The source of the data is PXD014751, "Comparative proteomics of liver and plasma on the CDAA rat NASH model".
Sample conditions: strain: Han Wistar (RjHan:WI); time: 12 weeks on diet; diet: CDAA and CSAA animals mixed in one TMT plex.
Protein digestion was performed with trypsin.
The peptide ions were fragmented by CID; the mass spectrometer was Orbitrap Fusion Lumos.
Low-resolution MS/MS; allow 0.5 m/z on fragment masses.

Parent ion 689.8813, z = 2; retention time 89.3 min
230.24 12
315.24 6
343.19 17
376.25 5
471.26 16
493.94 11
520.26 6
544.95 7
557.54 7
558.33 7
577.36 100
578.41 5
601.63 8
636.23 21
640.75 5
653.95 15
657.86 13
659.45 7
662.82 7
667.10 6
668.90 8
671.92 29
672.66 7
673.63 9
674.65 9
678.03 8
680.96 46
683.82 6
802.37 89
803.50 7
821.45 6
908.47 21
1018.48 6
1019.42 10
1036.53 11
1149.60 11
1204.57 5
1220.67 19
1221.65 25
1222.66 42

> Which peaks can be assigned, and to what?
y1	376.25
y3	520.26
y4	577.36
y6	821.45
y7	908.47
y8	1036.53
b1	343.19
b2	471.26
b3	558.33
b5	802.37
y8-H2O	1018.48
y8-NH3	1019.42
a1	315.24
a4	659.45
precursor-H2O^2+	680.96
y4 isotope	578.41

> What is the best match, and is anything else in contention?
1. (tmt)-LQSEDGSGK(tmt) | 99%